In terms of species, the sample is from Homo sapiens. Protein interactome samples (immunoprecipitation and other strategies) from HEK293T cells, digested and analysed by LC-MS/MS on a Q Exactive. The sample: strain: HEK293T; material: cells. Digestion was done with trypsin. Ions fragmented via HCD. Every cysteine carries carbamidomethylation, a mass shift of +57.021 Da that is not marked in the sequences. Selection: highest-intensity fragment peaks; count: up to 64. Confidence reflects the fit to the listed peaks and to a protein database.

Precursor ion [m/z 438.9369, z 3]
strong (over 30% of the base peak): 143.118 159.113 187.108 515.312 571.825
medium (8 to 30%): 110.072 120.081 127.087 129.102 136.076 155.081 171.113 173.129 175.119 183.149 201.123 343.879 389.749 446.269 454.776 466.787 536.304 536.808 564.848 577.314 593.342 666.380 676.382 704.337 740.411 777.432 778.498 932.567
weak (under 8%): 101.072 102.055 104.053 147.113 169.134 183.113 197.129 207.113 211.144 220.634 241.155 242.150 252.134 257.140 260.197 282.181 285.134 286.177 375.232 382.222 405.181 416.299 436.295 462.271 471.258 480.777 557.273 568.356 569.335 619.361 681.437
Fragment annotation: y1 +R at 175.119; y4^2 +PAP at 220.634; y5 +K at 568.356; y6 +L at 681.437; y7 +P at 778.498; y7^2 at 389.749; y9 +GP at 932.567; y9^2 at 466.787; y10^2 +P at 515.312; y10^3 at 343.879; y11^2 +V at 564.848; b2 +SV at 187.108; b3 +V at 286.177; a2 at 159.113; internal PGP at 252.134; internal PPLK at 436.295; internal PGPPL at 462.271
ID: SVVPGPPLKPAPR (0.99)
Modifications: none
Formula: C61H103N17O15
Matched intensity: 43%
Cleavages seen: 8 of 12
Protein: PHD and RING finger domain-containing protein 1 (PHRF1, Q9P1Y6)
Position in protein: 660-672
Taxon: Homo sapiens
Precursor neutral mass: 1313.789 Da
Order taken from the database: S1-V2, G5-P6, P10-P12